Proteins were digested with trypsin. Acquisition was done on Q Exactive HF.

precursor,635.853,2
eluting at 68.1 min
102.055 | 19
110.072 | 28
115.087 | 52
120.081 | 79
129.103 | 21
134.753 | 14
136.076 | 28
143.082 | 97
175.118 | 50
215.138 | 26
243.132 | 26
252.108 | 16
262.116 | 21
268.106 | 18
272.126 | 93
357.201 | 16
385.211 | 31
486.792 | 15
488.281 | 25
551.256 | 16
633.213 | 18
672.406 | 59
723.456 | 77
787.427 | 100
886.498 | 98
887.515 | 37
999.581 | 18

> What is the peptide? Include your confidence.
AAEIVDALALER (almost certain, 99%)

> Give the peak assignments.
175.118 [y1], 488.281 [y4], 672.406 [y6], 787.427 [y7], 886.498 [y8], 999.581 [y9], 143.082 [b2], 272.126 [b3], 385.211 [b4], 115.087 [a2], 215.138 [int(EI-CO)], 243.132 [int(EI)], 102.055 [immonium E]